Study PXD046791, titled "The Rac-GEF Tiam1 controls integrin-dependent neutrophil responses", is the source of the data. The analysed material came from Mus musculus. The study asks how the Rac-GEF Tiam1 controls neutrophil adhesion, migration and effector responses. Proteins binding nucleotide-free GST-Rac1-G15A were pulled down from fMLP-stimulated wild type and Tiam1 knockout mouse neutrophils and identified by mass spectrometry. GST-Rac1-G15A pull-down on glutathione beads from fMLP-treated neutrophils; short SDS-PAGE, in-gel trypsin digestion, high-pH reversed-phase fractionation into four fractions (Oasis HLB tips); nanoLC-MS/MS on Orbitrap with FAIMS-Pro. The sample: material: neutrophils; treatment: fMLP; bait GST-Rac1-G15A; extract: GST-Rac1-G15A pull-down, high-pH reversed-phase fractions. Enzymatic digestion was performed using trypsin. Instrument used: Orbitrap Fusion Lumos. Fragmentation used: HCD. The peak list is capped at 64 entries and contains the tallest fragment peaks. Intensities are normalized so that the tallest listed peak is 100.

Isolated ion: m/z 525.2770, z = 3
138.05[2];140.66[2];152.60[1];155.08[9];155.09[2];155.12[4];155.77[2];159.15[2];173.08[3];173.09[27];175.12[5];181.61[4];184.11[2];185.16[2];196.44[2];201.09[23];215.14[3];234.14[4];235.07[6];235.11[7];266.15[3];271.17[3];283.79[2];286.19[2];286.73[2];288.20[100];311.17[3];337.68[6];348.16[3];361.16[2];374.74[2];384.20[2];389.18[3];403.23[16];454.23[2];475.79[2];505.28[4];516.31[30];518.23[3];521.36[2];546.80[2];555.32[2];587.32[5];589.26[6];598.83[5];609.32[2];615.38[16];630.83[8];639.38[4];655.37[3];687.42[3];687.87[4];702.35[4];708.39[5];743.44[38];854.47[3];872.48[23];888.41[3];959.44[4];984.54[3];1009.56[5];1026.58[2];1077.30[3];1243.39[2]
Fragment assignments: y1 +R 175.12 | y2 +I 288.20 | y3 +D 403.23 | y4 +L 516.31 | y5 +V 615.38 | y7 +GA 743.44 | y8 +E 872.48 | y10 2+ +M(+57.02)L 587.32 | y11 2+ +S 630.83 | b2 +AE 201.09 | b5 +ISM(+57.02) 589.26 | b6 +L 702.35 | b8 +EG 888.41 | b9 +A 959.44 | y2-NH3 271.17 | y8-H2O 854.47 | a2 173.09 | internal-ISM(+57.02) 389.18
Best candidate: AEISM(+57.02)LEGAVLDIR
Conf.: good
Close rivals: none found
PTMs: carbamidomethylation on M5
Monoisotopic mass: 1572.8181 Da
Precursor error: -5.7 ppm
Bonds covered: 12 of 13
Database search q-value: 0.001
From protein: Glutathione S-transferase class-mu 26 kDa isozyme (P08515)
Residues: 90-103
Species: Schistosoma japonicum
Precursor neutral mass: 1572.809 Da